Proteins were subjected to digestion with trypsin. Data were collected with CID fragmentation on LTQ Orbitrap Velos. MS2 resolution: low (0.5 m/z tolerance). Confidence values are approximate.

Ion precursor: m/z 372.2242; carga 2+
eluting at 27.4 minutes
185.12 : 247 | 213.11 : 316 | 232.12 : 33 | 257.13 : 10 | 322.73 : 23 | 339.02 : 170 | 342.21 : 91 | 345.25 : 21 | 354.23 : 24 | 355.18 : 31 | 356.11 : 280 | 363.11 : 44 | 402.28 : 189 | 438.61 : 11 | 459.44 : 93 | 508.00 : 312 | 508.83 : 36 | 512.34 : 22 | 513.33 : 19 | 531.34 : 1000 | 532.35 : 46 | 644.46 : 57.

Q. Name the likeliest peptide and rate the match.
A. VLEGLGR, very high, 99%

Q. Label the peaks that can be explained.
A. 185.12 [a2]; 213.11 [b2]; 232.12 [y2]; 322.73 [y6^2]; 342.21 [b3]; 345.25 [y3]; 402.28 [y4]; 512.34 [b5]; 531.34 [y5]; 532.35 [y5 M+1]; 644.46 [y6]

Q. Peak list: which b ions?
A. b2, b3 and b5.

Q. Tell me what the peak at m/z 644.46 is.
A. You are looking at y6 at m/z 644.46, which corresponds to the last 6 residues (LEGLGR), charge 1+.